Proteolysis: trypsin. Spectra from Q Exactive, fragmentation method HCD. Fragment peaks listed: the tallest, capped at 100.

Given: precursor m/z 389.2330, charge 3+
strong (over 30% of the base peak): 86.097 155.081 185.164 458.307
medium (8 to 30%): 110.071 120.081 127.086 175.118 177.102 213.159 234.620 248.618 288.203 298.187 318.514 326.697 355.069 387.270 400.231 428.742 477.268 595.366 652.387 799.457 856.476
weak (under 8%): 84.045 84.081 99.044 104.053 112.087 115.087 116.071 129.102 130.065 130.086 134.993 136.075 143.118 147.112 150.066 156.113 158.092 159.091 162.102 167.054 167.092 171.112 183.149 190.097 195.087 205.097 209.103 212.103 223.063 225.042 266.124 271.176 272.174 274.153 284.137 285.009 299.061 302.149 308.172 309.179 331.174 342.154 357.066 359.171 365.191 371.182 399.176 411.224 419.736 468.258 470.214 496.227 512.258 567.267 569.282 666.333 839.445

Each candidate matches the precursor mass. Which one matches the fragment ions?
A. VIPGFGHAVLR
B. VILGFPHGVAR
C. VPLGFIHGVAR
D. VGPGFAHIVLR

A: VIPGFGHAVLR.

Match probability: 99%
Annotated peaks: 175.12: y1+ +R; 288.20: y2+ +L; 387.27: y3+ +V; 458.31: y4+ +A; 595.37: y5+ +H; 298.19: y5++; 652.39: y6+ +G; 326.70: y6++; 799.46: y7+ +F; 400.23: y7++; 856.48: y8+ +G; 428.74: y8++; 477.27: y9++ +P; 318.51: y9+++; 213.16: b2+ +VI; 158.09: y1-NH3+; 271.18: y2-NH3+; 839.45: y8-NH3+; 185.16: a2+; 127.09: int. PG-CO; 143.12: int. AV-CO; 155.08: int. PG; 167.09: int. GH-CO; 171.11: int. AV; 177.10: int. GF-CO; 195.09: int. GH; 205.10: int. GF; 209.10: int. HA; 266.12: int. GHA; 302.15: int. PGF; 308.17: int. HAV; 342.15: int. FGH; 359.17: int. PGFG; 365.19: int. GHAV; 399.18: int. GFGH; 496.23: int. PGFGH; 567.27: int. PGFGHA; 86.10: imm L/I; 110.07: imm H; 112.09: imm R-NH3; 120.08: imm F